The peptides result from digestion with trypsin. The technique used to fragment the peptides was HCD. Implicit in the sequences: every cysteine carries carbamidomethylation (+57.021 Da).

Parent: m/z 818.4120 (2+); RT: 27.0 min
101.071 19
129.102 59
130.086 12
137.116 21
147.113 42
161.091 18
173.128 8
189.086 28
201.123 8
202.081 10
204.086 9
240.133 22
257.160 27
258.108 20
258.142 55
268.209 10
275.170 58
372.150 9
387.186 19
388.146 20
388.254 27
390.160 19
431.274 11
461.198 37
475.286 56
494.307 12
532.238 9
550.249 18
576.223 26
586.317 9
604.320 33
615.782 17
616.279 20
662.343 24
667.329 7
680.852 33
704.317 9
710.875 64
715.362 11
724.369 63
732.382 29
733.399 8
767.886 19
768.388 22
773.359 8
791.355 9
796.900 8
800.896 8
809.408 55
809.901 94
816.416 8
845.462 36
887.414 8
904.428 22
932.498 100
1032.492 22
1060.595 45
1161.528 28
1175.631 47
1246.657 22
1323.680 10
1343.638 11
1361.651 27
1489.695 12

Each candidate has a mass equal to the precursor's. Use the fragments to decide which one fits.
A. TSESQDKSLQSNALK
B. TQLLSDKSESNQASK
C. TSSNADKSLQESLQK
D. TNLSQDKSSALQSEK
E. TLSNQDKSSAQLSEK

Answer: C, TSSNADKSLQESLQK.

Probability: 99%
Identified fragments:
imm Q 101.071
y1-H2O 129.102
y1-NH3 130.086
y1 147.113
a2 161.091
int(SL-CO) 173.128
b2 189.086
int(SL) 201.123
int(SN) 202.081
y2-H2O 257.160
b3-H2O 258.108
y2-NH3 258.142
y2 275.170
b4-H2O 372.150
int(SNAD) 388.146
y3 388.254
b4 390.160
b5 461.198
y4 475.286
b6 576.223
y5-H2O 586.317
y5 604.320
b12-H2O 2+ 615.782
b12-NH3 2+ 616.279
y12 2+ 680.852
b7 704.317
y6-NH3 715.362
y13 2+ 724.369
y6 732.382
y14 2+ 767.886
y14 2+ iso1 768.388
b8 791.355
parent-H2O 2+ 809.408
parent-NH3 2+ 809.901
y7 845.462
b9-NH3 887.414
b9 904.428
y8 932.498
b10 1032.492
y9 1060.595
b11 1161.528
y10 1175.631
y11 1246.657
b13-H2O 1343.638
b13 1361.651
b14 1489.695